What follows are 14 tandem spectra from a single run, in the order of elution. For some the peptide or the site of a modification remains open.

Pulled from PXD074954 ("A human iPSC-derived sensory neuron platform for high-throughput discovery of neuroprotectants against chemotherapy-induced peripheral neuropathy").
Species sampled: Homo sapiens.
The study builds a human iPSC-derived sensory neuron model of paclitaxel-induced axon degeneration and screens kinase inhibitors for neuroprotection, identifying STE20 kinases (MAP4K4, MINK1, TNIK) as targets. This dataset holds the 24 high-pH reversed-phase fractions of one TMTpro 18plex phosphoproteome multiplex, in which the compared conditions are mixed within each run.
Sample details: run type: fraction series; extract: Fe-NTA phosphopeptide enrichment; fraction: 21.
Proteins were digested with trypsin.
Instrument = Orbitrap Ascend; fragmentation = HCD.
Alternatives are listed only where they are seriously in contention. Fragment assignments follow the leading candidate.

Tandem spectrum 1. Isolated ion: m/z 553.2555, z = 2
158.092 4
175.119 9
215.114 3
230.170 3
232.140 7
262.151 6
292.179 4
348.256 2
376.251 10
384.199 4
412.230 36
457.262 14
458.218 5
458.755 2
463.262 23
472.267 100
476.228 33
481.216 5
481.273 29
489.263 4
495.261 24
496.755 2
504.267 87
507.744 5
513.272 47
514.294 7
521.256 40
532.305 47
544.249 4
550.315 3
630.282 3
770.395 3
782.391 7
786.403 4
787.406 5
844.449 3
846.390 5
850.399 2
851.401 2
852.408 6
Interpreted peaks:
* 175.119 = y_1
* 232.140 = y_2
* 476.228 = y_4
* 376.251 = b_1
* 630.282 = b_3
* 158.092 = y_1-NH3
* 215.114 = y_2-NH3
* 412.230 = y_4-CH4SO
* 458.218 = y_4-H2O
* 532.305 = b_3-H3PO4
* 348.256 = a_1
* 504.267 = p-H3PO4++
* 521.256 = p-CH4SO++
* 544.249 = p-H2O++
Sequence: [+304.2071]-ASS[+79.9663]PM[+15.9949]GR (confidence 90%) or [+304.2071]-AS[+79.9663]SPM[+15.9949]GR (confidence 10%)
The site of the modification is ambiguous.
Chemical formula: C35[13C]7H74N11[15N]2O17PS
Calculated monoisotopic mass: 1104.4960 Da
Cleavages seen: 4 of 6
Protein's organism: Homo sapiens
Residues whose order the peaks leave open: S2-S3, P4-M5

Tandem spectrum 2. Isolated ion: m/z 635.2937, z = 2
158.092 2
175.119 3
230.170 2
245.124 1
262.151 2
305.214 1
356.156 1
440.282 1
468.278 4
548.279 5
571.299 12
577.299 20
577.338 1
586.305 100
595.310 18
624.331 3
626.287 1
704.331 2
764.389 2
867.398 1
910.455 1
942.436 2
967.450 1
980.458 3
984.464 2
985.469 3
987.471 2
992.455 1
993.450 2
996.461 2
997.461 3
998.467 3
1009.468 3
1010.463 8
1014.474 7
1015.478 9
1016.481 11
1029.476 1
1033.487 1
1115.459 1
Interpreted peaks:
* 175.119 = y_1
* 262.151 = y_2
* 548.279 = y_5
* 468.278 = b_1
* 158.092 = y_1-NH3
* 245.124 = y_2-NH3
* 704.331 = y_7-H3PO4
* 624.331 = b_3-H3PO4
* 910.455 = b_6-H3PO4
* 440.282 = a_1
* 586.305 = p-H3PO4++
* 626.287 = p-H2O++
* 305.214 = cleaved tag
Sequence: [+304.2071]-YSS[+79.9663]GTQSR (confidence 65%) or [+304.2071]-YS[+79.9663]SGTQSR (confidence 30%)
The site of the modification is ambiguous.
Protein's organism: Homo sapiens

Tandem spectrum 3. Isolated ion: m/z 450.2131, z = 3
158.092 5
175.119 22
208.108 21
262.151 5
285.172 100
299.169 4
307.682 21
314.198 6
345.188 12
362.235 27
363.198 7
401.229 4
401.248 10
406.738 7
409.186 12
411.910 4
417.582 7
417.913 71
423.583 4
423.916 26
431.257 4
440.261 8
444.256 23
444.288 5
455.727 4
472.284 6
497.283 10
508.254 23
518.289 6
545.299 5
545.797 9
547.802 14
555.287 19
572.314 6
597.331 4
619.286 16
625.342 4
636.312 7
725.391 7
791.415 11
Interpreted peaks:
* 175.119 = y_1
* 262.151 = y_2
* 409.186 = y_3
* 508.254 = y_4
* 636.312 = y_5
* 362.235 = b_1
* 158.092 = y_1-NH3
* 345.188 = y_3-CH4SO
* 444.256 = y_4-CH4SO
* 572.314 = y_5-CH4SO
* 619.286 = y_5-NH3
* 431.257 = b_2-H3PO4
* 518.289 = b_3-H3PO4
Sequence: [+304.2071]-GS[+79.9663]SPQVM[+15.9949]SR (confidence 50%) or [+304.2071]-GSS[+79.9663]PQVM[+15.9949]SR (confidence 50%)
The site of the modification is ambiguous.
Protein's organism: Homo sapiens

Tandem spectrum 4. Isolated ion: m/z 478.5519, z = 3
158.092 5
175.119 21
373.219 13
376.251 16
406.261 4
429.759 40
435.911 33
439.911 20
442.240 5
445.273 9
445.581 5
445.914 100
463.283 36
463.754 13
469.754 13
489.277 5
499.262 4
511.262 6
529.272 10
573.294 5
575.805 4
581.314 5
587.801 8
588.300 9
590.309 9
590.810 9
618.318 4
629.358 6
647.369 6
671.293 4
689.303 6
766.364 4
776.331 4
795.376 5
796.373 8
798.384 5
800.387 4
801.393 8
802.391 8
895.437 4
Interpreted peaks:
* 175.119 = y_1
* 373.219 = y_3
* 376.251 = b_1
* 463.283 = b_2
* 647.369 = b_4
* 158.092 = y_1-NH3
* 442.240 = y_4-H3PO4
* 529.272 = y_5-H3PO4
* 689.303 = y_6-H3PO4
* 776.331 = y_7-H3PO4
* 445.273 = b_2-H2O
* 629.358 = b_4-H2O
Sequence: [+304.2071]-ASPSC[+57.0215]SS[+79.9663]PTR (confidence 90%) or [+304.2071]-ASPSC[+57.0215]S[+79.9663]SPTR (confidence 5%)
The site of the modification is ambiguous.
Chemical formula: C48[13C]7H94N15[15N]2O23PS
Calculated monoisotopic mass: 1432.6342 Da
Cleavages seen: 5 of 9
Protein's organism: Homo sapiens
Residues whose order the peaks leave open: P3-S4, C5-S7, P8-T9

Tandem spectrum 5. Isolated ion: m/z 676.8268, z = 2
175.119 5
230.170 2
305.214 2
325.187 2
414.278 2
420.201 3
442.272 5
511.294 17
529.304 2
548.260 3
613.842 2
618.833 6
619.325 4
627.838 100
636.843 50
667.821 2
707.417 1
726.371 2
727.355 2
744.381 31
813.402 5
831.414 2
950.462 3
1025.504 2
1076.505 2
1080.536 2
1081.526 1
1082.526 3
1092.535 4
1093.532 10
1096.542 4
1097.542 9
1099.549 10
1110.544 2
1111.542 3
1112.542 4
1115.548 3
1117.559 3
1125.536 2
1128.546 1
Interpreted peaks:
* 175.119 = y_1
* 420.201 = y_3
* 548.260 = y_4
* 744.381 = y_6
* 442.272 = b_1
* 727.355 = y_6-NH3
* 813.402 = y_7-H3PO4
* 511.294 = b_2-H3PO4
* 707.417 = b_4-H3PO4
* 414.278 = a_1
* 627.838 = p-H3PO4++
* 667.821 = p-H2O++
* 325.187 = internal PVQ
* 305.214 = cleaved tag
Sequence: [+304.2071]-HS[+79.9663]PVQMNR (confidence 99%)
Chemical formula: C47[13C]7H91N16[15N]2O18PS
Calculated monoisotopic mass: 1351.6393 Da
Cleavages seen: 5 of 7
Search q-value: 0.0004
Protein's organism: Homo sapiens
Residues whose order the peaks leave open: P3-V4, M6-N7

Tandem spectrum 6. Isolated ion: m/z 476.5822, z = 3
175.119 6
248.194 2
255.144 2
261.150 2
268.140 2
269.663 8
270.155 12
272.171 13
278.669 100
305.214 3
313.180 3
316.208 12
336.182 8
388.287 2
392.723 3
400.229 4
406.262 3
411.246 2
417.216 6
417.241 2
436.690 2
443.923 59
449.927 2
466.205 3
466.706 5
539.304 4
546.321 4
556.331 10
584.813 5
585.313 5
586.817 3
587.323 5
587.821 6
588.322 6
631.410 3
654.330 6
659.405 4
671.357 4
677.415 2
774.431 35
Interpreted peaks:
* 175.119 = y_1
* 272.171 = y_2
* 556.331 = y_4
* 278.669 = y_4++
* 255.144 = y_2-NH3
* 411.246 = y_3-NH3
* 539.304 = y_4-NH3
* 270.155 = y_4-NH3++
* 313.180 = y_5-H3PO4++
* 774.431 = b_5-H3PO4
* 443.923 = p-H3PO4+++
* 305.214 = cleaved tag
Sequence: [+304.2071]-ALESS[+79.9663]QRPR (confidence 80%)

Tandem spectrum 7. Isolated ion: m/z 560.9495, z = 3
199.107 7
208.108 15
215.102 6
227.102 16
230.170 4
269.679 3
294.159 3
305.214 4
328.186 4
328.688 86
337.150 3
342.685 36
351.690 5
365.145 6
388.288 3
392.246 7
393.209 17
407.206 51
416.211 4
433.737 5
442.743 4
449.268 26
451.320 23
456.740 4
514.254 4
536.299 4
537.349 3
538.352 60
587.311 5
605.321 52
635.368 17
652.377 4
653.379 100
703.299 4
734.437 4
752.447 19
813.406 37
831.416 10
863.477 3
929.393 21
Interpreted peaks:
* 451.320 = y_1
* 538.352 = y_2
* 269.679 = y_2++
* 653.379 = y_3
* 752.447 = y_4
* 392.246 = b_1
* 449.268 = b_2
* 536.299 = b_3
* 703.299 = b_4
* 929.393 = b_6
* 635.368 = y_3-H2O
* 734.437 = y_4-H2O
* 863.477 = y_5-H2O
* 605.321 = b_4-H3PO4
* 831.416 = b_6-H3PO4
* 199.107 = internal PE-CO
* 215.102 = internal VD
* 227.102 = internal PE
* 305.214 = cleaved tag
Sequence: [+304.2071]-SGSS[+79.9663]PEVDSK[+304.2071] (confidence 98%)
Chemical formula: C55[13C]14H116N13[15N]4O28P
Calculated monoisotopic mass: 1679.8264 Da
Cleavages seen: 8 of 9
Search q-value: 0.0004
Protein's organism: Homo sapiens
Residues whose order the peaks leave open: P5-E6

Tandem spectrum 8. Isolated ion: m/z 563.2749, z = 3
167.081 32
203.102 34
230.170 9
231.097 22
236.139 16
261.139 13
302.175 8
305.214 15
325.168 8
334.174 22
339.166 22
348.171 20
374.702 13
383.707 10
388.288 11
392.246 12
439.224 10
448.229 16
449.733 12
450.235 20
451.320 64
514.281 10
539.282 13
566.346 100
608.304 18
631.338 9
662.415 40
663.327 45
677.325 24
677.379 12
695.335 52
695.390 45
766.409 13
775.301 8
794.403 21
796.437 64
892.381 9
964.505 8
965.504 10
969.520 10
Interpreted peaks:
* 451.320 = y_1
* 566.346 = y_2
* 695.390 = y_3
* 796.437 = y_4
* 392.246 = b_1
* 539.282 = b_2
* 892.381 = b_5
* 677.379 = y_3-H2O
* 965.504 = y_6-NH3
* 608.304 = b_3-H3PO4
* 695.335 = b_4-H3PO4
* 775.301 = b_4-H2O
* 794.403 = b_5-H3PO4
* 203.102 = internal TE-CO
* 231.097 = internal TE
* 305.214 = cleaved tag
Sequence: [+304.2071]-SM[+15.9949]S[+79.9663]SVTEDK[+304.2071] (confidence 85%) or [+304.2071]-SM[+15.9949]SS[+79.9663]VTEDK[+304.2071] (confidence 15%)
The site of the modification is ambiguous.
Chemical formula: C54[13C]14H117N12[15N]4O28PS
Calculated monoisotopic mass: 1686.8033 Da
Cleavages seen: 6 of 8
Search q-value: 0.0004
Protein's organism: Homo sapiens
Residues whose order the peaks leave open: S3-V5

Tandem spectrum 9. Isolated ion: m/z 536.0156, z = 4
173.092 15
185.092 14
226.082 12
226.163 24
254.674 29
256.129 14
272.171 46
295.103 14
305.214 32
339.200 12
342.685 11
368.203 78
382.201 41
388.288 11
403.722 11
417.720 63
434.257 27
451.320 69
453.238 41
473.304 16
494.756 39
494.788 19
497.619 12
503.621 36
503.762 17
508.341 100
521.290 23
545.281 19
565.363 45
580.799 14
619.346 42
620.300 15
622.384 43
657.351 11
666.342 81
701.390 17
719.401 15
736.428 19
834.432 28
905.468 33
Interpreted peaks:
* 451.320 = y_1
* 226.163 = y_1++
* 508.341 = y_2
* 254.674 = y_2++
* 565.363 = y_3
* 622.384 = y_4
* 736.428 = y_5
* 434.257 = b_1
* 719.401 = y_5-NH3
* 666.342 = b_3-H3PO4
* 834.432 = b_5-H3PO4
* 905.468 = b_6-H3PO4
* 173.092 = internal AT
* 305.214 = cleaved tag
Sequence: [+304.2071]-EYS[+79.9663]PAATTAENGGGK[+304.2071] (confidence 99%)
Chemical formula: C76[13C]14H144N19[15N]4O34P
Calculated monoisotopic mass: 2140.0335 Da
Cleavages seen: 6 of 14
Protein's organism: Homo sapiens
Residues whose order the peaks leave open: Y2-E10

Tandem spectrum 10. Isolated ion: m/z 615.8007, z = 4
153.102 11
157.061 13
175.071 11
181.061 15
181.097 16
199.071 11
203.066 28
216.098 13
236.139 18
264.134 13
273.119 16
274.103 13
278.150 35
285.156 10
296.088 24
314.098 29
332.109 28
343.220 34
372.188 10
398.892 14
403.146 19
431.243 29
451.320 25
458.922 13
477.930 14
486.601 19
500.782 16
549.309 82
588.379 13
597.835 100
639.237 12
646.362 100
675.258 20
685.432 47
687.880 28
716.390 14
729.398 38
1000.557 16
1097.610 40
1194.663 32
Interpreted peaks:
* 451.320 = y_1
* 588.379 = y_2
* 685.432 = y_3
* 343.220 = y_3++
* 1000.557 = y_6
* 500.782 = y_6++
* 1097.610 = y_7
* 549.309 = y_7++
* 1194.663 = y_8
* 597.835 = y_8++
* 398.892 = y_8+++
* 646.362 = y_9++
* 431.243 = y_9+++
* 332.109 = b_3
* 403.146 = b_4
* 675.258 = b_7
* 687.880 = y_10-H3PO4++
* 199.071 = b_2-H2O
* 314.098 = b_3-H2O
* 175.071 = internal SD-CO
* 203.066 = internal SD
* 216.098 = internal SQ
* 273.119 = internal SQG
* 274.103 = internal SDA
* 285.156 = internal QGV
* 372.188 = internal SQGV
Sequence: [+42.0106]-SSDASQGVITT[+79.9663]PPPPSMPHK[+304.2071] (confidence 95%)
Chemical formula: C97[13C]7H168N25[15N]2O37PS
Calculated monoisotopic mass: 2459.1728 Da
Cleavages seen: 10 of 19
Protein's organism: Homo sapiens
Residues whose order the peaks leave open: S1-D3, S5-G7, V8-T11, P15-M17

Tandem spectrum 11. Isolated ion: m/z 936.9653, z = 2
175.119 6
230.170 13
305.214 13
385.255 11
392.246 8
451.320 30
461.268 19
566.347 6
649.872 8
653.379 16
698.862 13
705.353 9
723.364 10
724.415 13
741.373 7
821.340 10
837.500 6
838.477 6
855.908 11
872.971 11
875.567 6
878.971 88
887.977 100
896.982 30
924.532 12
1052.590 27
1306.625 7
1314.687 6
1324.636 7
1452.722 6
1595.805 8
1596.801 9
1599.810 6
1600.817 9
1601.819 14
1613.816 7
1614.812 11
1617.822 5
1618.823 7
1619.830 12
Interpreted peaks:
* 451.320 = y_1
* 566.347 = y_2
* 653.379 = y_3
* 724.415 = y_4
* 837.500 = y_5
* 924.532 = y_6
* 1052.590 = y_8
* 1314.687 = y_10
* 392.246 = b_1
* 821.340 = b_4
* 461.268 = b_2-H3PO4
* 723.364 = b_4-H3PO4
* 1324.636 = b_11-H3PO4
* 887.977 = p-H3PO4++
* 305.214 = cleaved tag
Sequence: [+304.2071]-SS[+79.9663]FDGASLASDK[+304.2071] (confidence 98%)
Chemical formula: C65[13C]14H128N15[15N]4O30P
Calculated monoisotopic mass: 1871.9163 Da
Cleavages seen: 9 of 11
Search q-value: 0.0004
Protein's organism: Homo sapiens
Residues whose order the peaks leave open: F3-D4, G5-A6

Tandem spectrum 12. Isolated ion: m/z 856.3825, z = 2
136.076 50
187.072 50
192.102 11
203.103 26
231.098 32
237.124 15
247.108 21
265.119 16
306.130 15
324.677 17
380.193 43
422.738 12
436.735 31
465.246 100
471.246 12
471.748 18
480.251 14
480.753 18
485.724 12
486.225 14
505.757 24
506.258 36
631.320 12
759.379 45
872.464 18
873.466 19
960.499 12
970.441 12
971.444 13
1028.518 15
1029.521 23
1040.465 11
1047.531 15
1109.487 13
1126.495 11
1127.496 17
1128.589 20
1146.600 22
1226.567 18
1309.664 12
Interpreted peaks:
* 306.130 = y_3
* 465.246 = b_1
* 970.441 = b_5
* 187.072 = y_2-H2O
* 631.320 = b_3-H3PO4
* 759.379 = b_4-H3PO4
* 872.464 = b_5-H3PO4
* 1040.465 = b_6-NH3
* 1126.495 = b_7-H2O
* 1127.496 = b_7-NH3
* 1226.567 = b_8-NH3
* 203.103 = internal TE-CO
* 231.098 = internal TE
* 237.124 = internal YT-CO
* 247.108 = internal YT-H2O
* 265.119 = internal YT
* 136.076 = Imm-Y
* 873.466 = b_5-H3PO4 isotope
* 971.444 = b_5 isotope
Sequence: [+304.2071]-C[+57.0215]PS[+79.9663]QLSSVYTEG (confidence 90%)
Chemical formula: C63[13C]7H112N15[15N]2O28PS
Calculated monoisotopic mass: 1710.7497 Da
Cleavages seen: 3 of 11
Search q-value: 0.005
Protein's organism: Homo sapiens
Residues whose order the peaks leave open: P2-L5, S6-Y9, T10-G12

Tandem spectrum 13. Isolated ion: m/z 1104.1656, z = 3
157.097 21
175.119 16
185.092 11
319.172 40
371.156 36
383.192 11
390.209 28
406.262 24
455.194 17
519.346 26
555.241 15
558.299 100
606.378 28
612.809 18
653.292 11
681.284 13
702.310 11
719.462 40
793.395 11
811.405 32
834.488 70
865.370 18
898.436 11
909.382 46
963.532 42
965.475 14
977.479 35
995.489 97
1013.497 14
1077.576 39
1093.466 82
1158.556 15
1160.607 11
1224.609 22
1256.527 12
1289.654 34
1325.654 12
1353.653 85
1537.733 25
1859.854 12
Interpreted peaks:
* 175.119 = y_1
* 319.172 = y_3
* 390.209 = y_4
* 558.299 = y_6
* 909.382 = y_9
* 455.194 = y_9++
* 1093.466 = y_11
* 1256.527 = y_12
* 702.310 = y_13++
* 406.262 = b_1
* 519.346 = b_2
* 606.378 = b_3
* 719.462 = b_4
* 834.488 = b_5
* 963.532 = b_6
* 1077.576 = b_7
* 1224.609 = b_8
* 1353.653 = b_9
* 1537.733 = b_11
* 811.405 = y_9-H3PO4
* 898.436 = y_10-H3PO4
* 995.489 = y_11-H3PO4
* 1158.556 = y_12-H3PO4
* 1859.854 = y_19-H3PO4
* 1160.607 = b_8-CH4SO
* 1289.654 = b_9-CH4SO
* 1325.654 = a_9
* 157.097 = internal PS-CO
* 185.092 = internal PS
* 371.156 = internal PTGD
* 383.192 = internal PSPT
* 555.241 = internal PSPTGD
* 681.284 = internal PTGDFY
Sequence: [+304.2071]-TISIDENM[+15.9949]EPSPTGDFYPSPSS[+79.9663]PAAGSR (confidence 90%) or [+304.2071]-TISIDENM[+15.9949]EPSPTGDFYPSPS[+79.9663]SPAAGSR (confidence 10%)
The site of the modification is ambiguous.
Chemical formula: C132[13C]7H214N33[15N]2O54PS
Calculated monoisotopic mass: 3309.4709 Da
Cleavages seen: 18 of 27
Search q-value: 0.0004
Protein's organism: Homo sapiens
Residues whose order the peaks leave open: P10-S11, P12-D15, P18-S19, P20-S22, P23-A24, G26-S27

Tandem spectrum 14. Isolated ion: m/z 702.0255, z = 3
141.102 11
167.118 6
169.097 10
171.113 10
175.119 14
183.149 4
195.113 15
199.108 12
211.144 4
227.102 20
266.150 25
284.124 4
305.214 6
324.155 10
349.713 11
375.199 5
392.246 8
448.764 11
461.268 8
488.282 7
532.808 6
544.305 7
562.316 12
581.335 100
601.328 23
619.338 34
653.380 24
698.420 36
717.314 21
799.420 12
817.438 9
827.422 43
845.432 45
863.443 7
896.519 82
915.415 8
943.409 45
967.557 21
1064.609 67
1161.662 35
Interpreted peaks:
* 175.119 = y_1
* 375.199 = y_3
* 488.282 = y_4
* 698.420 = y_6
* 349.713 = y_6++
* 896.519 = y_8
* 448.764 = y_8++
* 967.557 = y_9
* 1064.609 = y_10
* 532.808 = y_10++
* 1161.662 = y_11
* 581.335 = y_11++
* 392.246 = b_1
* 717.314 = b_4
* 943.409 = b_6
* 461.268 = b_2-H3PO4
* 562.316 = b_3-H3PO4
* 619.338 = b_4-H3PO4
* 845.432 = b_6-H3PO4
* 915.415 = a_6
* 141.102 = internal PA-CO
* 167.118 = internal PP-CO
* 169.097 = internal PA
* 171.113 = internal PT-CO
* 183.149 = internal PL-CO
* 195.113 = internal PP
* 199.108 = internal PT
* 211.144 = internal PL
* 227.102 = internal PE
* 266.150 = internal PPA
* 284.124 = internal GPE
* 324.155 = internal PEP
* 305.214 = cleaved tag
Sequence: [+304.2071]-SS[+79.9663]TGPEPPAPTPLLAER (confidence 80%) or [+304.2071]-SST[+79.9663]GPEPPAPTPLLAER (confidence 15%)
The site of the modification is ambiguous.
Protein's organism: Homo sapiens